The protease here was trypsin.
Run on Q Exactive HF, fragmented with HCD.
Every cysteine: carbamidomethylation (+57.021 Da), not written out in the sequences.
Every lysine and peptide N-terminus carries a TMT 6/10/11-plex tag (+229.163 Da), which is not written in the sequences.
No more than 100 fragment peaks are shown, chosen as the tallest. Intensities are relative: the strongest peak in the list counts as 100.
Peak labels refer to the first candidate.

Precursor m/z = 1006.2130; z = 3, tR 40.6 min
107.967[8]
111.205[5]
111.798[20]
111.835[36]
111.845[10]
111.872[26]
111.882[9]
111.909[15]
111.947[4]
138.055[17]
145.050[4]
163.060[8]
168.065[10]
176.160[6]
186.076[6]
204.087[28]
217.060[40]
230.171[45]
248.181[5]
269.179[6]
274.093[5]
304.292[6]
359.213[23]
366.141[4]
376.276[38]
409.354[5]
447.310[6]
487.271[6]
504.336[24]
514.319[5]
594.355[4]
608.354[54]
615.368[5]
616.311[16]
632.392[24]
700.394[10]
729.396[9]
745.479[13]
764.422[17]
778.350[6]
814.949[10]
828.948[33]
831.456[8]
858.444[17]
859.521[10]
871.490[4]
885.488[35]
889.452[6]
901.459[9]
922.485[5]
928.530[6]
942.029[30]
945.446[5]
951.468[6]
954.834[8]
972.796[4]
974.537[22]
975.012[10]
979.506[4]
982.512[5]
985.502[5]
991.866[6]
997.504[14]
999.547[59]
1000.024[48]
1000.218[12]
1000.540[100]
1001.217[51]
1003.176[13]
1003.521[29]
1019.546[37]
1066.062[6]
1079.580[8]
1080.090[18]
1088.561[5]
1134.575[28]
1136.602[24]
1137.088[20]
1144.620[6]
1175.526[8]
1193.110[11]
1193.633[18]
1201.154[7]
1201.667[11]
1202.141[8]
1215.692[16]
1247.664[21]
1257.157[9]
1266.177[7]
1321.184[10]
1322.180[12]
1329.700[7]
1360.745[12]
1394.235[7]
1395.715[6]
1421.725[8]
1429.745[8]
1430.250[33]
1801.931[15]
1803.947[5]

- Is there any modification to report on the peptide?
  None.

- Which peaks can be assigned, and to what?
  376.276 [y1 +K], 504.336 [y2 +Q], 632.392 [y3 +Q], 745.479 [y4 +L], 859.521 [y5 +N], 1019.546 [y6 +C], 1134.575 [y7 +D], 1247.664 [y8 +L], 1360.745 [y9 +L], 1801.931 [y13], 901.459 [y13(2+)], 1080.090 [y14(2+) +K], 1144.620 [y15(2+) +E], 1201.154 [y16(2+) +I], 1329.700 [y18(2+) +QE], 359.213 [b1 +E], 487.271 [b2 +Q], 616.311 [b3 +E], 729.396 [b4 +I], 858.444 [b5 +E], 1215.692 [b6 +K], 608.354 [b6(2+)], 700.394 [b8(2+) +PS], 764.422 [b9(2+) +Q], 828.948 [b10(2+) +E], 885.488 [b11(2+) +L], 942.029 [b12(2+) +L], 999.547 [b13(2+) +D], 1193.110 [b16(2+) +CNL], 1257.157 [b17(2+) +Q], 1321.184 [b18(2+) +Q], 615.368 [y3-NH3], 1000.218 [parent-H2O(3+)], 1000.540 [parent-NH3(3+)], 230.171 [intact tag]

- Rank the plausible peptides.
  EQEIEKPSQELLDCNLQQK - 99%

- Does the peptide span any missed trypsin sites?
  None present.